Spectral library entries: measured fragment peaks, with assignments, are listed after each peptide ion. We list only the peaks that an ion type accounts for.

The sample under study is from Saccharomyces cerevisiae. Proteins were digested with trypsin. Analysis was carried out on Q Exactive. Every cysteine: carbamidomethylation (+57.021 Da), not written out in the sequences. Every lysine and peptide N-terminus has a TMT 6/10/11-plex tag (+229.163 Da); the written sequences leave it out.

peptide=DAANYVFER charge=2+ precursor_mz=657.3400
112.087	10 [imm. R-NH3]
120.081	30 [imm. F]
136.076	49 [imm. Y]
158.093	10 [y1-NH3+]
175.119	82 [y1+]
230.171	100 [whole tag]
317.203	17 [a1+]
345.198	30 [b1+]
416.235	16 [b2+]
434.205	11 [y3-NH3+]
487.273	20 [b3+]
601.316	80 [b4+]
736.384	23 [a5+]
764.379	61 [b5+]
863.448	26 [b6+]
969.481	54 [y8+]
Confidence: very strong, 99%

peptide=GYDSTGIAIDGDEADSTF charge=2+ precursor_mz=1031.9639
120.081	10 [imm. F]
157.134	8 [internal IA-CO]
161.093	6 [internal ST-CO]
166.087	14 [y1+]
171.077	6 [internal ST-H2O]
173.056	9 [internal DG]
185.129	8 [internal IA]
189.088	7 [internal ST]
203.067	6 [internal DS]
230.171	21 [whole tag]
245.078	8 [internal DE]
249.125	8 [y2-H2O+]
267.135	11 [y2+]
287.193	7 [b1+]
288.084	14 [internal DGD]
316.115	6 [internal DEA]
417.126	7 [internal DGDE]
422.261	6 [a2+]
450.257	9 [b2+]
565.284	42 [b3+]
652.314	12 [b4+]
725.370	10 [a5+]
735.354	6 [b5-H2O+]
753.364	23 [b5+]
782.390	6 [a6+]
792.375	6 [b6-H2O+]
810.385	100 [b6+]
895.475	37 [a7+]
923.470	71 [b7+]
976.500	6 [b8-H2O+]
994.507	77 [b8+]
1107.591	17 [b9+]
1222.626	20 [b10+]
Confidence: very strong, 99%

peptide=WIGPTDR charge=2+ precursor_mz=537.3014
112.087	11 [imm. R-NH3]
155.082	6 [internal GP]
158.093	15 [y1-NH3+]
171.113	4 [internal IG]
175.119	100 [y1+]
230.171	85 [whole tag]
256.130	5 [internal GPT]
273.120	9 [y2-NH3+]
314.135	4 [internal PTD]
371.157	6 [internal GPTD]
388.256	19 [a1+]
416.251	47 [b1+]
471.221	12 [y4-NH3+]
488.247	7 [y4+]
501.340	7 [a2+]
528.242	20 [y5-NH3+]
529.335	22 [b2+]
545.269	20 [y5+]
586.356	41 [b3+]
641.327	5 [y6-NH3+]
658.353	24 [y6+]
784.459	4 [b5+]
899.491	10 [b6+]
Confidence: very strong, 98%

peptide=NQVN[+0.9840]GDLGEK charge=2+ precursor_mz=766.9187
230.171	100 [whole tag]
316.219	8 [a1+]
344.214	27 [b1+]
376.277	29 [y1+]
444.278	12 [a2+]
472.273	52 [b2+]
505.320	6 [y2+]
522.280	6 [y8-H2O++]
543.346	13 [a3+]
562.341	19 [y3+]
571.341	21 [b3+]
669.341	8 [b4-NH3+]
675.426	36 [y4+]
686.368	48 [b4+]
757.920	7 [parent-H2O++]
758.409	9 [parent-NH3++]
847.474	57 [y6+]
858.414	22 [b6+]
962.500	32 [y7+]
1061.570	10 [y8+]
Confidence: very strong, 99%